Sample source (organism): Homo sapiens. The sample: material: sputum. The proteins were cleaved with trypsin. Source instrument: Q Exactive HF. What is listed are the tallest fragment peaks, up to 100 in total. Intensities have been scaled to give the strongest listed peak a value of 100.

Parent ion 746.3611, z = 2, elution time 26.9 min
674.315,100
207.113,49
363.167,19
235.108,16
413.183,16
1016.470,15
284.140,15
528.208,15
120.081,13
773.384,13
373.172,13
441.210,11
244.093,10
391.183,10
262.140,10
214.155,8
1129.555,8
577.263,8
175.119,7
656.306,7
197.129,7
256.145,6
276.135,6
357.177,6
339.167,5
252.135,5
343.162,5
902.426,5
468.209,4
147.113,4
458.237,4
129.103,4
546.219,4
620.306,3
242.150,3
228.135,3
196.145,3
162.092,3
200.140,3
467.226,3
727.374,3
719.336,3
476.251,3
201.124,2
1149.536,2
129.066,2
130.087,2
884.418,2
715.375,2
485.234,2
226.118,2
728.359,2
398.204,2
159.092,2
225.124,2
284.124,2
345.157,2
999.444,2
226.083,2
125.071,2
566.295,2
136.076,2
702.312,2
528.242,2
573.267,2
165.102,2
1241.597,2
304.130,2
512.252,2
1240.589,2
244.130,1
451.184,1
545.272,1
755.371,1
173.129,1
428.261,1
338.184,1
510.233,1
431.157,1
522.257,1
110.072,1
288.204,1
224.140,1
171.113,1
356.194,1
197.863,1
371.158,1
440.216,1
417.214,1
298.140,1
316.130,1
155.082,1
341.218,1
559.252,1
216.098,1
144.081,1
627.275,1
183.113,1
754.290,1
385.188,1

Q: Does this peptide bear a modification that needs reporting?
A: None to report.

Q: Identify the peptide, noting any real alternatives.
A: {"SFQINEVPWEDK": "99%"}

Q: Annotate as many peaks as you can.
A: 120.081 (imm(F)) | 129.103 (y1-H2O) | 130.087 (y1-NH3) | 147.113 (y1) | 159.092 (imm(W)) | 197.129 (internal VP) | 200.140 (internal IN-CO) | 207.113 (a2) | 214.155 (internal QI-CO) | 216.098 (internal NE-CO) | 226.083 (internal NE-H2O) | 228.135 (internal IN) | 235.108 (b2) | 242.150 (internal QI) | 244.093 (internal NE) | 244.130 (y2-H2O) | 256.145 (internal PW-CO) | 262.140 (y2) | 276.135 (internal FQ) | 284.140 (internal PW) | 316.130 (internal WE) | 339.167 (internal INE-H2O) | 343.162 (internal NEV) | 345.157 (b3-H2O) | 356.194 (internal QIN) | 357.177 (internal INE) | 363.167 (b3) | 373.172 (y3-H2O) | 391.183 (y3) | 413.183 (internal PWE) | 431.157 (internal WED) | 440.216 (internal NEVP) | 458.237 (b4-H2O) | 476.251 (b4) | 485.234 (internal QINE) | 512.252 (internal EVPW) | 528.208 (internal PWED) | 559.252 (y4-H2O) | 573.267 (b5-NH3) | 577.263 (y4) | 620.306 (y10-H2O^2) | 656.306 (y5-H2O) | 674.315 (y5) | 702.312 (b6-NH3) | 719.336 (b6) | 755.371 (y6-H2O) | 773.384 (y6) | 884.418 (y7-H2O) | 902.426 (y7) | 999.444 (y8-NH3) | 1016.470 (y8) | 1129.555 (y9) | 1240.589 (y10-NH3) | 1241.597 (y10-NH3 13C)

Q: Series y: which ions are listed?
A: y1, y2, y3, y4, y5, y6, y7, y8 and y9.

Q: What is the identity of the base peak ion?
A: m/z 674.315: y5, the last 5 residues (PWEDK), charge 1+.

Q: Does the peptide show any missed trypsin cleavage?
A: No, none.